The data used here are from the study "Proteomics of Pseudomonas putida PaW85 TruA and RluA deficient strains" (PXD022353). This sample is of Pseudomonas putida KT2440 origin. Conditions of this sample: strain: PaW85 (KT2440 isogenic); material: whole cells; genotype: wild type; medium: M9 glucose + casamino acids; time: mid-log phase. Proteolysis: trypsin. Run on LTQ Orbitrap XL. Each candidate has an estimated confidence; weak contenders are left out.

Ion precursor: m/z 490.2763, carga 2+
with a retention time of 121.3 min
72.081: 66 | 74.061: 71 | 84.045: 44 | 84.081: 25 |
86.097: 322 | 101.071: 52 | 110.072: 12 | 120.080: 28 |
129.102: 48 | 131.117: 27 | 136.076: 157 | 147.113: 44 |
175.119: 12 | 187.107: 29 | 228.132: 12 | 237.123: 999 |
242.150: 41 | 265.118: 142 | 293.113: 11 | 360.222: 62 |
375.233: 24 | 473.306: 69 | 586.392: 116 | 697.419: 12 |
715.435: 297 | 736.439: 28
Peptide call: TYELLNVK
Confidence in the match: 99%
Other possibilities: n/a
Molecular formula: C45H74N10O14
Theoretical neutral mass: 978.5386 Da
Share of listed intensity explained: 91%
Source protein: Arginine--tRNA ligase (argS, Q88CU1)
Position in protein: 244-251
Taxon: Pseudomonas putida
Stretches of unproven order: T1-Y2, N6-V7
Fragment matches:
* 147.113 = y1
* 360.222 = y3
* 473.306 = y4
* 586.392 = y5
* 715.435 = y6
* 265.118 = b2
* 129.102 = y1-H2O
* 697.419 = y6-H2O
* 74.061 = a1
* 237.123 = a2
* 228.132 = int(LN)
* 293.113 = int(YE)
* 72.081 = imm V
* 84.045 = imm E-H2O
* 84.081 = imm K-NH3
* 86.097 = imm L/I
* 136.076 = imm Y